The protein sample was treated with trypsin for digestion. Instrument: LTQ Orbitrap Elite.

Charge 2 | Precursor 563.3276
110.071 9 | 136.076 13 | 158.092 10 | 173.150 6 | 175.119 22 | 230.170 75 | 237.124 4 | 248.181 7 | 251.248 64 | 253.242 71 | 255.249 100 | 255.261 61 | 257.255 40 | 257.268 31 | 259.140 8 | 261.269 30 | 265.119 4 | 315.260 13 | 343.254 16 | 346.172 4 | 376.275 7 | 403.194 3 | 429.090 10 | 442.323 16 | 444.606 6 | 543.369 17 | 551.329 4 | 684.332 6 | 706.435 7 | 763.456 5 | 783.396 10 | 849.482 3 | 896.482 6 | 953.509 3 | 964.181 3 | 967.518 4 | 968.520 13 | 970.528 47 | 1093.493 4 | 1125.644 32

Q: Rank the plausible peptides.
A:
1) [TMT6plex]-LVTYGSTR, probability 99%

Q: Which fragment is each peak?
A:
y1 175.12
y6 684.33
y7 783.40
b1 343.25
b2 442.32
b3 543.37
b4 706.44
b5 763.46
y1-NH3 158.09
y2-NH3 259.14
y3-NH3 346.17
y4-NH3 403.19
a1 315.26
parent 1125.64
imm Y 136.08
intact tag 230.17

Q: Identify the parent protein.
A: Propionyl-CoA carboxylase alpha chain, mitochondrial (A0A3Q2E016), residues 348 to 355 (not unique: other genes encoding it, 1).

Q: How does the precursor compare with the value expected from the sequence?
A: The error is +1.2 ppm, given a calculated m/z of 563.3269.

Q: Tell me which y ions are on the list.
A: y1, y6 and y7.

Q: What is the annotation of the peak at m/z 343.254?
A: Identity of m/z 343.254: b1 - the first residue (L), charge 1+.